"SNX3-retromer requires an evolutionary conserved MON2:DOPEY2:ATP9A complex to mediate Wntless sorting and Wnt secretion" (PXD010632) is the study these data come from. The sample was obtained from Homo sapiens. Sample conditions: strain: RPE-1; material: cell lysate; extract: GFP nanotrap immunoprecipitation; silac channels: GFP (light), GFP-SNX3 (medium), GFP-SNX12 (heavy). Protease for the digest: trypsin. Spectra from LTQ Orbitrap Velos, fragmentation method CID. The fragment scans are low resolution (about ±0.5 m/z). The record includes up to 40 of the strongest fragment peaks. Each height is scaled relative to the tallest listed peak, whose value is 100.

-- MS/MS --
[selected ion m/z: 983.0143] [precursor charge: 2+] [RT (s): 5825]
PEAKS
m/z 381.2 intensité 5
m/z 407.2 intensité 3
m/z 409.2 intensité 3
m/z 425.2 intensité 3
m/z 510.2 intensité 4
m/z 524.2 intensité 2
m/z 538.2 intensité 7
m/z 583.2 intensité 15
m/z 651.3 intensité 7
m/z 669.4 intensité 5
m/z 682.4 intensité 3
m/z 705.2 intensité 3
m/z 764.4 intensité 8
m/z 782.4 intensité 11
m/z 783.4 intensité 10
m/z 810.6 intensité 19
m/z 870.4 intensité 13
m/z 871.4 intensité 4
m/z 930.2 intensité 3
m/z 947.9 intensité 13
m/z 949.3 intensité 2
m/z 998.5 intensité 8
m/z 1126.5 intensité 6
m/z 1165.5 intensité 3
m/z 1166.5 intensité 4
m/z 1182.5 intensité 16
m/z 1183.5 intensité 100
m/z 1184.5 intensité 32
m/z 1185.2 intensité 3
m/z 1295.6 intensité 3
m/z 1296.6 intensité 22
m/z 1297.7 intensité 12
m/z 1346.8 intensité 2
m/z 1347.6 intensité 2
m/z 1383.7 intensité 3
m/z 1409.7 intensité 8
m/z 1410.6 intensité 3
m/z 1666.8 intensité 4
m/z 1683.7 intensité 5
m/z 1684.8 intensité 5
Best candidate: EESPLLIGQQSTVSDVPR[+10.0083]
Confidence: 99%
Calculated monoisotopic mass: 1964.0090 Da
Mass error: +2.6 ppm
Intensity explained: 85%
Backbone bonds with an ion: 12 of 17
Precursor neutral mass: 1964.014 Da
Order taken from the database: E1-S3, P4-L5, S14-D15, P17-R18
Peaks accounted for: {"381.2": "y_3", "425.2": "b_4-H2O", "538.2": "b_5-H2O", "583.2": "y_5", "651.3": "b_6-H2O", "669.4": "b_6", "682.4": "y_6", "764.4": "b_7-H2O", "782.4": "b_7", "810.6": "y_15²⁺", "870.4": "y_8", "871.4": "y_8+i", "998.5": "y_9", "1126.5": "y_10", "1166.5": "y_11-NH3", "1182.5": "b_11", "1183.5": "y_11", "1184.5": "y_11+i", "1296.6": "y_12", "1297.7": "y_12+i", "1409.7": "y_13", "1410.6": "y_13+i", "1666.8": "b_16-NH3", "1683.7": "b_16", "1684.8": "b_16+i"}